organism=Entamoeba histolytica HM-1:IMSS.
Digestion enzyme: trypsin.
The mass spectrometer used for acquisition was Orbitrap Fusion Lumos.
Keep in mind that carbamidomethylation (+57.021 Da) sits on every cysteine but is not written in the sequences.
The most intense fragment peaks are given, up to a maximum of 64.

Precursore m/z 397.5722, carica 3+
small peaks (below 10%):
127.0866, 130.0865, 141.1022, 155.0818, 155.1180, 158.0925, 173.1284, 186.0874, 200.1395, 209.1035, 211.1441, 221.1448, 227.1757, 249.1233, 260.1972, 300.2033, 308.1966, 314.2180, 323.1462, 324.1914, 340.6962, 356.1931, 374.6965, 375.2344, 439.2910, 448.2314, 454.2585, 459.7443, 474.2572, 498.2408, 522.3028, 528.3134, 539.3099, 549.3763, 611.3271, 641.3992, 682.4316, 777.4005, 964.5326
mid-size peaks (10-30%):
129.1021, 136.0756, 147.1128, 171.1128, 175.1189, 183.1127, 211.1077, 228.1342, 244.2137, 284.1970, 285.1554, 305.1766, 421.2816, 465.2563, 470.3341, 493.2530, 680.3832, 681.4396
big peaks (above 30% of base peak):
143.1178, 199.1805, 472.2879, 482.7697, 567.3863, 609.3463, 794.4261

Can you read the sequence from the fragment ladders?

At charge 3+, a precursor m/z of 397.5722 gives a neutral mass of 1189.695 Da.

y-ion series, C-terminus onward, starting at 19.018 (water plus a proton):
y1 175.1189: +156.1011 = R
y3 375.2344: +200.1155 = a gap that may be L/I + S, or T + V (this step gives no order)
y4 472.2879: +97.0535 = P
y5 609.3463: +137.0584 = H
y6 680.3832: +71.0369 = A
y7 794.4261: +114.0429 = N
y9 964.5326: +170.1065 = a gap that may be A + V, or G + L/I (this step gives no order)
MH+ - last y ion: 226.17 = a gap consistent with L/I + L/I

b series, N-terminal residue first, counted from a proton (1.007):
b2 227.1757: +226.1684 = a gap consistent with L/I + L/I
b3 284.1970: +57.0213 = G

The complement of y 794.4261 lies 113.09 from b 284.1970: L/I

Putting the steps together: {226.1684}GLNAHP{200.1155}R. This is not a full sequence. L = Leu or Ile.

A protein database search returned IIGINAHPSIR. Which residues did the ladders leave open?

II accounts for the 226.1684 gap (calc. 226.168).
SI accounts for the 200.1155 gap (calc. 200.116).
Whole peptide: calculated 1189.693 Da, measured 1189.695.

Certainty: 99%
Fragment matches: 175.12 y1, 375.23 y3, 472.29 y4, 609.35 y5, 305.18 y5 2+, 680.38 y6, 340.70 y6 2+, 794.43 y7, 454.26 y8 2+, 964.53 y9, 482.77 y9 2+, 539.31 y10 2+, 227.18 b2, 284.20 b3, 158.09 y1-NH3, 228.13 y4-NH3 2+, 777.40 y7-NH3, 474.26 y9-NH3 2+, 199.18 a2, 143.12 int(IG-CO), 171.11 int(IG), 186.09 int(NA), 209.10 int(AH), 285.16 int(GIN), 323.15 int(NAH), 356.19 int(GINA)